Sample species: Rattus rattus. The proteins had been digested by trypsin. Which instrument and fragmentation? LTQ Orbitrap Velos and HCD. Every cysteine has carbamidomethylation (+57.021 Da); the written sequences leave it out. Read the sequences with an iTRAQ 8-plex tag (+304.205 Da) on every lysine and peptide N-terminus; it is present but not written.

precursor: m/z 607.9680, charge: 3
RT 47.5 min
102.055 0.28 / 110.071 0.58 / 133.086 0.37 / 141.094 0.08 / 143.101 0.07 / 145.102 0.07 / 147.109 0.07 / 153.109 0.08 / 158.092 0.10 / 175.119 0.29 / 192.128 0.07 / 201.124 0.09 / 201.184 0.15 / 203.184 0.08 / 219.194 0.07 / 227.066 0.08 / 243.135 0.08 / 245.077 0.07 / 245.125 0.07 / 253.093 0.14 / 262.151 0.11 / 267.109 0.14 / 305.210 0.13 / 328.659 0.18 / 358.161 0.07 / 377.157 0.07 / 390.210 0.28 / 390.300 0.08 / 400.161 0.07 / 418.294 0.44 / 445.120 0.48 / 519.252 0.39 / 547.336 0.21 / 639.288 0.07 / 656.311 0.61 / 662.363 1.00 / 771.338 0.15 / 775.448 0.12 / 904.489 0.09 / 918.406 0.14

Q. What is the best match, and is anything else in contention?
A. LEDLEFDHEQSR
Match confidence: 0.99
Next best: none found

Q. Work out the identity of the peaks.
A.
102.055,imm E
110.071,imm H
158.092,y1-NH3
175.119,y1
227.066,internal ED-H2O
243.135,internal LE
245.077,internal ED
245.125,y2-NH3
253.093,internal DH
262.151,y2
267.109,internal HE
305.210,tag ion
328.659,y5 2+
358.161,internal EDL
390.210,y3
390.300,a1
400.161,internal FDH
418.294,b1
519.252,y4
547.336,b2
639.288,y5-NH3
656.311,y5
662.363,b3
771.338,y6
775.448,b4
904.489,b5
918.406,y7

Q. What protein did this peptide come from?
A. BICD cargo adaptor 1 (Bicd1, A0A8I5ZKI9, Rattus norvegicus), residues 794 to 805.